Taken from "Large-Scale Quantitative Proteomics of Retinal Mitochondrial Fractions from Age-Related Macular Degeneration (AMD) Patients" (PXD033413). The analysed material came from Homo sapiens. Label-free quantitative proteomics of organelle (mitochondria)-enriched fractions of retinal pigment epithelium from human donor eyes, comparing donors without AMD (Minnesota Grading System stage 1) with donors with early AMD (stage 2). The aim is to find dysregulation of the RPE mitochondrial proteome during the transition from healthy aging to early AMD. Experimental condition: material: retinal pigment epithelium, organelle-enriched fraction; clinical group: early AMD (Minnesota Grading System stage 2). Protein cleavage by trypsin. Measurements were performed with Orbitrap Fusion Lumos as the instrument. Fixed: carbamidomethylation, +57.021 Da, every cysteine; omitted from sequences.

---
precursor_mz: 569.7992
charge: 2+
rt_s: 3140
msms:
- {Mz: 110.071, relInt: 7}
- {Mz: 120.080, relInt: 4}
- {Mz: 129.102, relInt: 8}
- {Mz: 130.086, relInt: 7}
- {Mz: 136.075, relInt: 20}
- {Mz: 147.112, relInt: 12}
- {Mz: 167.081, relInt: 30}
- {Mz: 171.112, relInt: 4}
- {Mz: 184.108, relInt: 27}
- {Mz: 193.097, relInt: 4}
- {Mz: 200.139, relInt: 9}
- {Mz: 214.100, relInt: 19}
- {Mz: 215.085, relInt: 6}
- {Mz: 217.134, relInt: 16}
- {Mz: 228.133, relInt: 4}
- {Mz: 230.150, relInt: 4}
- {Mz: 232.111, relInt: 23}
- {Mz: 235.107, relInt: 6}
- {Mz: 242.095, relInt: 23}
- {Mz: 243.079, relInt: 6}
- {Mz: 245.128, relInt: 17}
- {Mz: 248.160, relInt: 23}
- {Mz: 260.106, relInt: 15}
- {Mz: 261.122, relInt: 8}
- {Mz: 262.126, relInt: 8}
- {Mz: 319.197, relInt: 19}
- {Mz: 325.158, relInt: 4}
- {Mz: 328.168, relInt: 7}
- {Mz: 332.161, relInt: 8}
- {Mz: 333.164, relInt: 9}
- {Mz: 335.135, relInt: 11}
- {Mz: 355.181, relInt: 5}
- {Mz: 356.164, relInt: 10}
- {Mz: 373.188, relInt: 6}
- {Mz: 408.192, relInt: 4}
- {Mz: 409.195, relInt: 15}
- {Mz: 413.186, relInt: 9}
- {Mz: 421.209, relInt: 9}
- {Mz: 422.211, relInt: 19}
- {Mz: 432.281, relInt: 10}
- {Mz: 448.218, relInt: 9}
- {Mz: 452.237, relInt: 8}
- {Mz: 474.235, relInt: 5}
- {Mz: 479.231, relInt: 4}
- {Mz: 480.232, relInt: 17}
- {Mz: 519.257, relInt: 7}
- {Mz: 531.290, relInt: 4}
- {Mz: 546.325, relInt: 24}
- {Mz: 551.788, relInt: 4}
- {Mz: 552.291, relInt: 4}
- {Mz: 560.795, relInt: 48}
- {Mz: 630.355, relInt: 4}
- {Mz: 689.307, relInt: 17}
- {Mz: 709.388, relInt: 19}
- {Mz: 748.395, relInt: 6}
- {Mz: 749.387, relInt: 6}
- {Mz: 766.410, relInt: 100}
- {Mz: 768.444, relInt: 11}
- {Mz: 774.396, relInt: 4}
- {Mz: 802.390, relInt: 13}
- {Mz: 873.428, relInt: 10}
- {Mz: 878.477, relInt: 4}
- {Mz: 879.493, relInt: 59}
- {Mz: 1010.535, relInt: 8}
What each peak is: y7 at 766.410, y8 at 879.493, prec-H2O^2 at 560.795, y5 at 546.325, y2 at 248.160, b2-H2O at 242.095, a2 at 232.111, immonium Y at 136.075, y6 at 709.388, y3 at 319.197, b6-H2O at 689.307, b2 at 260.106, b7-H2O at 802.390, y1 at 147.112, GYN internal at 335.135, b8-H2O at 873.428, b3-NH3 at 356.164, y4 at 432.281, b4-NH3 at 413.186, IGYN internal at 448.218, NL-CO internal at 200.139, y1-H2O at 129.102, y9 at 1010.535, y1-NH3 at 130.086, b3 at 373.188, y7-NH3 at 749.387, y7-H2O at 748.395, b2-NH3 at 243.079, b3-H2O at 355.181, y2-H2O at 230.150, IG internal at 171.112, NL internal at 228.133
Assignment: QMIGYNLATK - 0.99
Theoretical neutral mass: 1137.5852 Da | Precursor error: -1.2 ppm | Intensity explained: 65% | Source protein: Succinate--CoA ligase [GDP-forming] subunit beta, mitochondrial (SUCLG2, Q96I99) | Position in protein: 119-128 | Species: Homo sapiens | Measured neutral mass: 1137.584 Da | Stretches of unproven order: none